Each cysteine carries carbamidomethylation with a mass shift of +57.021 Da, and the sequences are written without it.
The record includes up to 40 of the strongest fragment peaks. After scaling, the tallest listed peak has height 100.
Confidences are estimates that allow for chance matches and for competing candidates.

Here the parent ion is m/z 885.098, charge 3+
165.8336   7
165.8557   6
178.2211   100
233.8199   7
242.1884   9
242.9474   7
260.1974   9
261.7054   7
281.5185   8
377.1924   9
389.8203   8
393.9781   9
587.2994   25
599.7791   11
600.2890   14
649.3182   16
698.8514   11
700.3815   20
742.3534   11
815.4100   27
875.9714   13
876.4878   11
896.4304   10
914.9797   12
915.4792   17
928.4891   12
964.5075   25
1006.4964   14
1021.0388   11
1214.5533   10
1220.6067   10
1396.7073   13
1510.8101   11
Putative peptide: TK[+114.0429]FICVTPTTCSNTIDLPMSPR
Confidence in the match: tentative, 60%
Competing matches: other (tentative, 40%)
Neutral mass: 2652.272 Da
Explained peaks: y(7)+ (815.4100), y(5)+ (587.2994), y(6)+ (700.3815), y(8)+ (928.4891)

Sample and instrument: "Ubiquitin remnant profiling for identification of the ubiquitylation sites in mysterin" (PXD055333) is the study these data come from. The sample is from Homo sapiens. Sample conditions: strain: HEK293T; material: cells; genotype: mysterin RING finger mutant (H4014N) overexpression; extract: K-ε-GG ubiquitin remnant peptide enrichment. The protease here was trypsin. These are HCD spectra acquired on Orbitrap Fusion Lumos.